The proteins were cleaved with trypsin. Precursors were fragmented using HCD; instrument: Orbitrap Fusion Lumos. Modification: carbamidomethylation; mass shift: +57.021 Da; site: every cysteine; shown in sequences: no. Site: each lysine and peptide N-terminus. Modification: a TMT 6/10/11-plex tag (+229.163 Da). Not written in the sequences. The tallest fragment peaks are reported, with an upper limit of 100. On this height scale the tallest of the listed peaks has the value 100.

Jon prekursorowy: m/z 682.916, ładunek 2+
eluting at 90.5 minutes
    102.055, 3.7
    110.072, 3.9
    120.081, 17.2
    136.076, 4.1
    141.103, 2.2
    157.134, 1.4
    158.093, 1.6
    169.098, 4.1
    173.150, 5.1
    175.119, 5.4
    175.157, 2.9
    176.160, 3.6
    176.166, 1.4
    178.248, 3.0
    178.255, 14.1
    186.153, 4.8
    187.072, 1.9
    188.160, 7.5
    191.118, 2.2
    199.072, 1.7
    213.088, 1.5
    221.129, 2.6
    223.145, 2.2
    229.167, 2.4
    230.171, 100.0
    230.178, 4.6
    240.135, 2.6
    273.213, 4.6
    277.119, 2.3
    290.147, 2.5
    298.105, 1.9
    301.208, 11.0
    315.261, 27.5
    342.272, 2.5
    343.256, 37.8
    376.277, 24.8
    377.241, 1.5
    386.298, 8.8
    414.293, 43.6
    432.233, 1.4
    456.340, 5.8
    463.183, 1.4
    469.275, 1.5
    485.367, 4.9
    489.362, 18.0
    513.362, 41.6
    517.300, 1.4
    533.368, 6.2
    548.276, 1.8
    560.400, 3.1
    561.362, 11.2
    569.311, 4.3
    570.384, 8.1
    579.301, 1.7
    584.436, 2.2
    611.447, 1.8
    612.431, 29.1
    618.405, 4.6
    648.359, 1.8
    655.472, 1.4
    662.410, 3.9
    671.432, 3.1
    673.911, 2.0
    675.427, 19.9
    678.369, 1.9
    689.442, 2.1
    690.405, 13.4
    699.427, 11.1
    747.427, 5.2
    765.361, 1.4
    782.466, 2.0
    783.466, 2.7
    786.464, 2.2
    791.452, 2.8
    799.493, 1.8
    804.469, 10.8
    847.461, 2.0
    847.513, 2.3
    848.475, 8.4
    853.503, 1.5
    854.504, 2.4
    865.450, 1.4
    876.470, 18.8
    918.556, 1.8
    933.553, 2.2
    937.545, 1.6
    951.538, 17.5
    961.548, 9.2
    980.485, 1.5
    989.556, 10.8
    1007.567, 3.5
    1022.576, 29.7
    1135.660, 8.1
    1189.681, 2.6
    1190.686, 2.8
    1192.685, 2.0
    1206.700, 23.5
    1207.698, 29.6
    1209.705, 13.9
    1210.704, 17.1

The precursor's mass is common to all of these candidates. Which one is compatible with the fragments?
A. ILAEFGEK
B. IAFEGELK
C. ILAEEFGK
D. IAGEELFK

IAFEGELK, option B.

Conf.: 0.99
Peak labels:
376.277,y1
489.362,y2
618.405,y3
675.427,y4
804.469,y5
951.538,y6
1022.576,y7
343.256,b1
414.293,b2
561.362,b3
690.405,b4
747.427,b5
876.470,b6
989.556,b7
786.464,y5-H2O
315.261,a1
386.298,a2
533.368,a3
662.410,a4
848.475,a6
673.911,precursor-H2O^2
463.183,internal FEGE
102.055,immonium E
120.081,immonium F
230.171,tag ion
Probably mixed in: SDFVLITGGAR, 2+, precursor 682.89. Ions: y1 175.119, b2 432.233, b3 579.301, b4 678.369, b5 791.452, y9 933.553